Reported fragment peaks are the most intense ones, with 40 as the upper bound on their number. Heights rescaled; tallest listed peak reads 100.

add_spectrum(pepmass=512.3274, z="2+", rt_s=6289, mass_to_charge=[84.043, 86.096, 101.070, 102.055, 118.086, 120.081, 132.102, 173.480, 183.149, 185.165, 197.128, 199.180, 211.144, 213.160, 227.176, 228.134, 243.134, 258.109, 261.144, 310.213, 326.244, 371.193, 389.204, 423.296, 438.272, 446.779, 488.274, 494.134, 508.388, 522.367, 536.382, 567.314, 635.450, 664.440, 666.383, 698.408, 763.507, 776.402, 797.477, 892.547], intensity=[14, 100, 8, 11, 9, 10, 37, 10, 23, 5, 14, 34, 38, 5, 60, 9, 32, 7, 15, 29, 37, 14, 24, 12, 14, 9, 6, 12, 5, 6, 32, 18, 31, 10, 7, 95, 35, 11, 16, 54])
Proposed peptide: ILVPLVQEI
ID confidence: 99%
Next best: none found
Mods: none | Precursor mass error: +2.6 ppm | Source protein: Transmembrane protein 209 (TMEM209, Q96SK2) | Taxon: Homo sapiens | Measured neutral mass: 1022.640 Da | Residues the ladder does not order: none
Marked peaks:
ion	m/z
immonium L/I	86.096
y6	698.408
b2	227.176
b8	892.547
int(PL)	211.144
y1	132.102
b3	326.244
b7	763.507
a2	199.180
b5	536.382
y2-H2O	243.134
b6	635.450
int(LVP)	310.213
y3	389.204
int(PL-CO)	183.149
int(PLVQE)	567.314
y7	797.477
y2	261.144
immonium E-H2O	84.043
int(VP)	197.128
int(PLVQ)	438.272
y3-H2O	371.193
b4	423.296
immonium E	102.055
int(VQ)	228.134
immonium Q	101.070
int(QE)	258.109
y4	488.274
int(LV-CO)	185.165
int(LV)	213.160
a5	508.388

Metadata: Sampled organism(s): Homo sapiens. Recorded for this sample: run type: fraction series; strain: SK-N-MC expressing HLA-A*02:01; material: cells; health: Ewing sarcoma; treatment: untreated; extract: HLA class I peptides (bb7.2 immunoprecipitation); fraction: 8. Take into account that no protease digestion was applied to these peptides. The experiment used Orbitrap Fusion as its mass spectrometer.